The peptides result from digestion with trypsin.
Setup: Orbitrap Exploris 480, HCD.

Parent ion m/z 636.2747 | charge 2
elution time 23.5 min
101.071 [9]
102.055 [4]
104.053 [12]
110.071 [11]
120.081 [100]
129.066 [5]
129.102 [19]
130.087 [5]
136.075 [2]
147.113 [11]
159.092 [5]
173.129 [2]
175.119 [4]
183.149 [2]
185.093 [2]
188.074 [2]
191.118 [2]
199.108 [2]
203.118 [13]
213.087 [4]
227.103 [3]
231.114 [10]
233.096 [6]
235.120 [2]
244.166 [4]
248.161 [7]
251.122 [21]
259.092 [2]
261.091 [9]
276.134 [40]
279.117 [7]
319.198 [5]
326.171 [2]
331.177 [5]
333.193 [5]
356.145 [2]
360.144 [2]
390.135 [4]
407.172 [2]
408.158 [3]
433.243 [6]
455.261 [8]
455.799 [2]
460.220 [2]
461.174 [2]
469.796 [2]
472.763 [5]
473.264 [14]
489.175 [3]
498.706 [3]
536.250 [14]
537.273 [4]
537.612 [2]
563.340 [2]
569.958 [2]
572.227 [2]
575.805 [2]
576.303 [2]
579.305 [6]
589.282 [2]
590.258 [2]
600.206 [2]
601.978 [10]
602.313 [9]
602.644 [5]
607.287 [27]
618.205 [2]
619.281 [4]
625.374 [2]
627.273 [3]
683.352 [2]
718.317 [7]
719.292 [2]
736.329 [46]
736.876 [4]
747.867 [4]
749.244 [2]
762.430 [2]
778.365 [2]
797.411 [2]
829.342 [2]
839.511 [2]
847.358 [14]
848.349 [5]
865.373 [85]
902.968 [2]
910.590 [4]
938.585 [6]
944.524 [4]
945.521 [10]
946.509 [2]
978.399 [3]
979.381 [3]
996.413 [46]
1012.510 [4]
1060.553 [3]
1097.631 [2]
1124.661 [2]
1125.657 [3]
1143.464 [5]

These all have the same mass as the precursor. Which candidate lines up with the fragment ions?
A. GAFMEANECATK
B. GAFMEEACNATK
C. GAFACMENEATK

Best fit: B
b and y ion matches: 11 for A, 13 for B and 8 for C.

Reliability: confident
Peak identities: y1 (147.11) | y2 (248.16) | y3 (319.20) | y4 (433.24) | y5 (536.25) | y6 (607.29) | y7 (736.33) | y8 (865.37) | y9 (996.41) | y9^2 (498.71) | b2 (129.07) | b3 (276.13) | b4 (407.17) | y1-H2O (129.10) | y1-NH3 (130.09) | y6-H2O (589.28) | y6-NH3 (590.26) | y7-H2O (718.32) | y8-H2O (847.36) | y8-NH3 (848.35) | y9-H2O (978.40) | y9-NH3 (979.38) | a2 (101.07) | precursor-H2O^2 (627.27) | int ME-CO (233.10) | int FM-CO (251.12) | int EE (259.09) | int ME (261.09) | int FM (279.12) | int MEE (390.14) | int FME (408.16) | E immonium (102.06) | M immonium (104.05) | F immonium (120.08)